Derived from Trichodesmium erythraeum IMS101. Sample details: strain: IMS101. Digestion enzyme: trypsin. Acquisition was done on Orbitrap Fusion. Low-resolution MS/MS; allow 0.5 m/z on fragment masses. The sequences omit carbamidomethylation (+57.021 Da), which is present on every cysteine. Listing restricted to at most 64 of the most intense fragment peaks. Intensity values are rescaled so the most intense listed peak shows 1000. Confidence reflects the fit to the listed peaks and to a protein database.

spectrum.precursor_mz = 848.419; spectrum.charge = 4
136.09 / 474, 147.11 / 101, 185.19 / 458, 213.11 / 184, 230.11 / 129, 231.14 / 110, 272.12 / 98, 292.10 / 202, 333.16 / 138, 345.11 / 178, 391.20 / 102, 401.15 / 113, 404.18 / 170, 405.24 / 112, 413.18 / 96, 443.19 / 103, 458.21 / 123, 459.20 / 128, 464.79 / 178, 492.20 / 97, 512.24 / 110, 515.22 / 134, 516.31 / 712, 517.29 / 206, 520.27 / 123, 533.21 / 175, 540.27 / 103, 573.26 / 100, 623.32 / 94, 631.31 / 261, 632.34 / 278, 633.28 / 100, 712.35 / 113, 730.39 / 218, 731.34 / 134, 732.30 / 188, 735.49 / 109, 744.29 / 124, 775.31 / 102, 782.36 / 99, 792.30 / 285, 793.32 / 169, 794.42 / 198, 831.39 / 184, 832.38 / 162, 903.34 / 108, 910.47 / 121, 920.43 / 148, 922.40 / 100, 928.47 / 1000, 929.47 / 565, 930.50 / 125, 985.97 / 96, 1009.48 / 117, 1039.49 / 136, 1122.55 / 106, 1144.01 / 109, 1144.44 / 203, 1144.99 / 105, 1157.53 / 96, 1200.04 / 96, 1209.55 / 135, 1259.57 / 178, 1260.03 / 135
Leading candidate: VIDDNFGLTEGLM[Oxidation]TTVHAMTATQPTVDGPSKK, about even; or VIDDNFGLTEGLMTTVHAM[Oxidation]TATQPTVDGPSKK, about even
Protein match: Glyceraldehyde-3-phosphate dehydrogenase (Tery_2881, Q110M1)
Precursor neutral mass: 3389.647 Da
Ion assignments for the leading candidate: 147.11 [y1]; 185.19 [a2]; 213.11 [b2]; 230.11 [y4(2+)]; 443.19 [b4]; 459.20 [y4]; 464.79 [y9(2+)]; 516.31 [y5]; 517.29 [y5 M+1]; 631.31 [y6]; 712.35 [y7-H2O]; 730.39 [y7]; 731.34 [y7 M+1]; 744.29 [b7-NH3 or y21(3+)]; 831.39 [y8]; 910.47 [y9-H2O]; 928.47 [y9]; 929.47 [y9 M+1]; 985.97 [y19(2+)]; 1039.49 [y10-NH3]; 1144.01 [y22(2+)]; 1157.53 [y11]; 1259.57 [y24(2+)]